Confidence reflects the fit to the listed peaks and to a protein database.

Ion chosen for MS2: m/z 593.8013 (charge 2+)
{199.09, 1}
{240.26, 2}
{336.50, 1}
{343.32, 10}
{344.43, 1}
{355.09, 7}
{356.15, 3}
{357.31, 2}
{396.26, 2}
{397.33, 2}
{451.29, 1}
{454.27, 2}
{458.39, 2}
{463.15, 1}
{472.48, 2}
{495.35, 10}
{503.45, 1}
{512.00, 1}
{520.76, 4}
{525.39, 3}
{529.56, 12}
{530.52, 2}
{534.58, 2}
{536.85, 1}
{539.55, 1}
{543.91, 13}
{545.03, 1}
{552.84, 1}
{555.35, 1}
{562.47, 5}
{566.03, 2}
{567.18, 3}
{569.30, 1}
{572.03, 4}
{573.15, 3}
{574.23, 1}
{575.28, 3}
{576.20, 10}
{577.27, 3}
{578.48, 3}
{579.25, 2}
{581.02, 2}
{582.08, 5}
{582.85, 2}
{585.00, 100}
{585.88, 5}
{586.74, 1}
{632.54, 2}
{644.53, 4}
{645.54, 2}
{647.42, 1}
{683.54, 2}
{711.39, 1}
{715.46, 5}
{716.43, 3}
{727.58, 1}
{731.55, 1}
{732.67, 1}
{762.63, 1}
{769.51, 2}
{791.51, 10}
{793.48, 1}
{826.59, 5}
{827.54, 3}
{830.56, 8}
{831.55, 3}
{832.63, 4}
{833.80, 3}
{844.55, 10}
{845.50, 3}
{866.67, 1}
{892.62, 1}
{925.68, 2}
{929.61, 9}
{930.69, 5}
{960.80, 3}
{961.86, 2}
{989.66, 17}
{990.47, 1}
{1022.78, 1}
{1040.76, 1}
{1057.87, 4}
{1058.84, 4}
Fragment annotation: 343.32 y3 +PVK | 458.39 y4 +D | 644.53 y6 +GE | 715.46 y7 +A | 830.56 y8 +D | 929.61 y9 +V | 1057.87 y10 +K | 529.56 y10(2+) | 844.55 b8 | 525.39 b5-H2O | 826.59 b8-H2O | 585.00 prec-H2O(2+) | 645.54 y6 iso1 | 716.43 y7 iso1 | 831.55 y8 iso1 | 845.50 b8 iso1 | 930.69 y9 iso1
ID: EKVDAGEDPVK (near certain)
Mods: none
Chemical formula: C50H83N13O20
Precursor mass error: +0.3 ppm
Explained intensity: 50%
Cleavages seen: 7 of 10
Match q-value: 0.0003
Order not fixed by the main ion series: G6-E7, P9-K11

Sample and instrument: The sample analysed here came from Selaginella moellendorffii. Sample details: run type: fraction series; material: green tissue; extract: native protein extract, size exclusion chromatography; fraction: SEC fraction 06. The enzyme used for digestion was trypsin. Which instrument? Orbitrap Fusion Lumos. Expect fragment mass errors of up to 0.5 m/z.